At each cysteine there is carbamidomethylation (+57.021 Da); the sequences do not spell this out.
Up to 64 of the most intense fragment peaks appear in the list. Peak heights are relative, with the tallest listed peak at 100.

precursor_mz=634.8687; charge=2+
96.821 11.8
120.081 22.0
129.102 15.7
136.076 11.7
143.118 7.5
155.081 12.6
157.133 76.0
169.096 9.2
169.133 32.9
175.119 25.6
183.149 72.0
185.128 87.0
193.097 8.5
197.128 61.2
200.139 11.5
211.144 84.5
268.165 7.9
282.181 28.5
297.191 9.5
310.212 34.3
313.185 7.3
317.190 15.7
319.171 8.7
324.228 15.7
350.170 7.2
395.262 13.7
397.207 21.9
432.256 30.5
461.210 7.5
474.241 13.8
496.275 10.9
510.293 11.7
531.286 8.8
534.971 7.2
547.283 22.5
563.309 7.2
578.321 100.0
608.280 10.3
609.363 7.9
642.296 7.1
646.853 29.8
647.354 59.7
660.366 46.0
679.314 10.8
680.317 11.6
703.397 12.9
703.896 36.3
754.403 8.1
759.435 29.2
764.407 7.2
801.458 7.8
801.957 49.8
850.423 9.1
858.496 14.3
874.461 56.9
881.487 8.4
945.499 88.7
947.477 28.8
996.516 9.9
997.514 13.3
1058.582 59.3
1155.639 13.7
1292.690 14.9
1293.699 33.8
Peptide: LPLADVLDLSGR 90%
Elemental formula: C56H97N15O18 | Measured neutral mass: 1267.723 Da | Order not fixed by the main ion series: S10-G11
Annotation:
96.821 11.8 "?"
120.081 22.0 "?"
129.102 15.7 "?"
136.076 11.7 "?"
143.118 7.5 "?"
155.081 12.6 "?"
157.133 76.0 "?"
169.096 9.2 "?"
169.133 32.9 "?"
175.119 25.6 "y1"
183.149 72.0 "a2"
185.128 87.0 "?"
193.097 8.5 "?"
197.128 61.2 "?"
200.139 11.5 "?"
211.144 84.5 "b2"
268.165 7.9 "?"
282.181 28.5 "int. PLA"
297.191 9.5 "?"
310.212 34.3 "?"
313.185 7.3 "?"
317.190 15.7 "?"
319.171 8.7 "y3"
324.228 15.7 "b3"
350.170 7.2 "?"
395.262 13.7 "b4"
397.207 21.9 "int. PLAD"
432.256 30.5 "y4"
461.210 7.5 "?"
474.241 13.8 "?"
496.275 10.9 "int. PLADV"
510.293 11.7 "b5"
531.286 8.8 "?"
534.971 7.2 "?"
547.283 22.5 "y5"
563.309 7.2 "?"
578.321 100.0 "y11++"
608.280 10.3 "?"
609.363 7.9 "b6"
642.296 7.1 "?"
646.853 29.8 "?"
647.354 59.7 "?"
660.366 46.0 "y6"
679.314 10.8 "?"
680.317 11.6 "?"
703.397 12.9 "?"
703.896 36.3 "?"
754.403 8.1 "?"
759.435 29.2 "y7"
764.407 7.2 "?"
801.458 7.8 "?"
801.957 49.8 "?"
850.423 9.1 "?"
858.496 14.3 "?"
874.461 56.9 "y8"
881.487 8.4 "?"
945.499 88.7 "y9"
947.477 28.8 "?"
996.516 9.9 "?"
997.514 13.3 "?"
1058.582 59.3 "y10"
1155.639 13.7 "y11"
1292.690 14.9 "?"
1293.699 33.8 "?"
Likely interfering peptide: ALEQAGLAVVPGLAFGNDR [z=3] - 185.13: b2, 461.21: y4, 608.28: y5, 679.31: y6, 754.40: b8

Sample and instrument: Sample details: organism: Synechococcus; treatment: cyanophage infection. Peptides were generated by digestion with trypsin. Instrument: Q Exactive (fragmentation by HCD).